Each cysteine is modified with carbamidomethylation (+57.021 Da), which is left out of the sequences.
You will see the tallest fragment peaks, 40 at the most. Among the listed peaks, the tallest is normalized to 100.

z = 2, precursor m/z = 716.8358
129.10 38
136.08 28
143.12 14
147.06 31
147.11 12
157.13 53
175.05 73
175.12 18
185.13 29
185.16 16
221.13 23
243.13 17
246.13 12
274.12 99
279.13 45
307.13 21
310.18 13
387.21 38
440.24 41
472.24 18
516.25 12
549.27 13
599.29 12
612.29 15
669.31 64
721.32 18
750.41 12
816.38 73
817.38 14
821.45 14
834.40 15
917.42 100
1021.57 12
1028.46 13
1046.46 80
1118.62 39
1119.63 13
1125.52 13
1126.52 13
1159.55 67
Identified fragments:
m/z 175.05: y(1)+ +R
m/z 917.42: y(6)+
m/z 1046.46: y(7)+ +Q[Deamidated]
m/z 1159.55: y(8)+ +L
m/z 274.12: b(3)+ +ESG
m/z 387.21: b(4)+ +L
m/z 516.25: b(5)+ +Q[Deamidated]
m/z 157.13: y(1)-H2O+
m/z 1028.46: y(7)-H2O+
m/z 246.13: a(3)+
Peptide: ESGLQ[Deamidated]WY[Phospho]SLLR [high]; alternatively ESGLQ[Deamidated]WYS[Phospho]LLR [very low]
These differ only in where the modification sits.
PTMs: deamidation on Q5 and phosphorylation on Y7
Theoretical neutral mass: 1431.6435 Da
Mass error: +9.4 ppm
Share of listed intensity explained: 44%
Backbone bonds with an ion: 4 of 10
Stretches of unproven order: E1-G3, W6-L10

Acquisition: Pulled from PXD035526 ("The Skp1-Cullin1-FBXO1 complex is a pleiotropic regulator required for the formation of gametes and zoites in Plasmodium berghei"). The sample was prepared from Plasmodium berghei anka. The study examines the role of the SKP1/Cullin1/FBXO1 E3 ubiquitin ligase complex across Plasmodium berghei development. These runs are anti-HA co-immunoprecipitations of HA-tagged complex components (for example RBX1, SKP1, FBXO1, FBXL2, CDPK1) from purified gametocytes or ookinetes, compared with untagged wild-type controls, to identify interacting proteins. Fragment tolerance: 0.5 m/z.